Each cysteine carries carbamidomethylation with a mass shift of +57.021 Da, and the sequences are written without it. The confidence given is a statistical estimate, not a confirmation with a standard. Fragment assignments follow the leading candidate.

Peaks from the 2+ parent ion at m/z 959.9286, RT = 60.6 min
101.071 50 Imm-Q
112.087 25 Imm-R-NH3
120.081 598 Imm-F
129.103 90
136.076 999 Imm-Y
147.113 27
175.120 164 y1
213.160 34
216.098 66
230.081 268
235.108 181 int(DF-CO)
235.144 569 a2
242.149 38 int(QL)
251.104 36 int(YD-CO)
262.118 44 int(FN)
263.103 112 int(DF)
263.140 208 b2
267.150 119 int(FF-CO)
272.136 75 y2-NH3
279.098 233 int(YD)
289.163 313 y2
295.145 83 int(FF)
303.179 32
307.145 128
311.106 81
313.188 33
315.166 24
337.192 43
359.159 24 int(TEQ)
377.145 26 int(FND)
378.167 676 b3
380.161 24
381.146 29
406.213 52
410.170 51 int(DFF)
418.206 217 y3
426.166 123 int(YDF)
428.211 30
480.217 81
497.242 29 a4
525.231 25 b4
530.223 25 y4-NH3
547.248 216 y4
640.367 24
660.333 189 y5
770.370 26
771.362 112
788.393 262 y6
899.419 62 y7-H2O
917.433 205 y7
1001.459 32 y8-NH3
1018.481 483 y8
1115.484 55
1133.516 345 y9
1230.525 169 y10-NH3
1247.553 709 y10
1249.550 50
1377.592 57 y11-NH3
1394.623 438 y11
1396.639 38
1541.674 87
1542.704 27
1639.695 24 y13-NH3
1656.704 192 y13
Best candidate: VYDFFNDTEQLEENR (confidence 0.99)
Elemental formula: C84H119N21O31
Theoretical neutral mass: 1917.8381 Da
Mass error: +2.4 ppm
Backbone bonds with an ion: 13 of 14
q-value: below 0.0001
From protein: Lipoprotein (HMPREF9195_00358, A0AA87NT64)
Stretches of unproven order: V1-Y2

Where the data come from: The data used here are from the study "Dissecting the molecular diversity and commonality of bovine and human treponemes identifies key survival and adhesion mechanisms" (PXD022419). Conditions of this sample: material: cell pellet. The protease used was trypsin. Recorded on Q Exactive.